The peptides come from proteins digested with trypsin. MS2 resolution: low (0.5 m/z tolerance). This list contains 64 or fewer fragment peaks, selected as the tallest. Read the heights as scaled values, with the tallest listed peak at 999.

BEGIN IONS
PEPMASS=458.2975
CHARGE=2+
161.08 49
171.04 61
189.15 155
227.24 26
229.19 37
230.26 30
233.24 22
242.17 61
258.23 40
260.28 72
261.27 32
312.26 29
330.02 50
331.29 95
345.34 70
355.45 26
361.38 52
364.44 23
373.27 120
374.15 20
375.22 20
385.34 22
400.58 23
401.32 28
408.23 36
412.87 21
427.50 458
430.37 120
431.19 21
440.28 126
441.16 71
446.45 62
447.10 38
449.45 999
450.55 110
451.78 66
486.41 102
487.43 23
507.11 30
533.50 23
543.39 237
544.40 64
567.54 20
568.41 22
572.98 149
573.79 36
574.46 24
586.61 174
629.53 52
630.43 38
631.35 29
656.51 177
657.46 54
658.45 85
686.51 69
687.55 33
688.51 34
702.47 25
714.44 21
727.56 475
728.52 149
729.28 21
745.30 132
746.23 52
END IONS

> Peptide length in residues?
Peptide length = 9 residues.

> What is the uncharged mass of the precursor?
Evaluating 2 × (m/z − 1.00728) gives 914.580 Da.

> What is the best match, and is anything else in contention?
TSAILVALK, probability 0.99

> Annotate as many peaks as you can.
331.29 is y3, 430.37 is y4, 543.39 is y5, 727.56 is y7, 189.15 is b2, 373.27 is b4, 486.41 is b5, 161.08 is a2, 656.51 is y6 or b7, 449.45 is parent-H2O++, 374.15 is b4 isotope, 431.19 is y4 isotope, 487.43 is b5 isotope, 544.40 is y5 isotope, 728.52 is y7 isotope

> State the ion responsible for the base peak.
m/z 449.45 is labelled parent-H2O++, which refers to the whole peptide after loss of water.